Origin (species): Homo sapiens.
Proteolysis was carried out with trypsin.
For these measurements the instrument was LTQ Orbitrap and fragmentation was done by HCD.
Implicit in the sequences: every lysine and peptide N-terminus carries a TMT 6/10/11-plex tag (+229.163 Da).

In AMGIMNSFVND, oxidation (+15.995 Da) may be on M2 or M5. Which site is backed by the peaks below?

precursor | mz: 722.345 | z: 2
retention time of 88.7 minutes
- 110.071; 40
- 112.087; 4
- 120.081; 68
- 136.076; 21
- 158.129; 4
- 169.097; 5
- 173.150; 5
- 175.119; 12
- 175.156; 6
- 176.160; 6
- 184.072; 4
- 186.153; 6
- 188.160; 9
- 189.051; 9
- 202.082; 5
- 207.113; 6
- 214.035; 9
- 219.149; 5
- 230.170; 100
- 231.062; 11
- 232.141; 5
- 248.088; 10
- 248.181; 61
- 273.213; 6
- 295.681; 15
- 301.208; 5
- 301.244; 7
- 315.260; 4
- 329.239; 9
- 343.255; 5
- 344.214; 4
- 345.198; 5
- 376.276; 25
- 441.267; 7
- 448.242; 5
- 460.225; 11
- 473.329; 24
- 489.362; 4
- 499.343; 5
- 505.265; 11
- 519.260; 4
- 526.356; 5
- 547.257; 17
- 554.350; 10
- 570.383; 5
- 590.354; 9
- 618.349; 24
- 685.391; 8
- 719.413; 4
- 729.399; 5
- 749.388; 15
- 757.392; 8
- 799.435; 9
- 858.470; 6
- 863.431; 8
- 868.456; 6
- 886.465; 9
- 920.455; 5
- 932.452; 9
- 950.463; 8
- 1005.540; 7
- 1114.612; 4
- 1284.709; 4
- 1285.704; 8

Localization to M2 is in line with b2 at 448.242, b3 at 505.265 and b4 at 618.349; localization to M5 is not. The modification sits at M2, so the peptide is AM[Oxidation]GIMNSFVND.

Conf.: confident, 99%
Ions assigned:
- 120.081: F immonium
- 230.170: whole tag
- 231.062: y2-NH3
- 248.088: y2
- 273.213: a1
- 301.208: b1
- 441.267: b3-CH4SO
- 448.242: b2
- 505.265: b3
- 554.350: b4-CH4SO
- 590.354: a4
- 618.349: b4
- 685.391: b5-CH4SO
- 749.388: b5
- 799.435: b6-CH4SO
- 863.431: b6
- 886.465: b7-CH4SO
- 932.452: b7-H2O
- 950.463: b7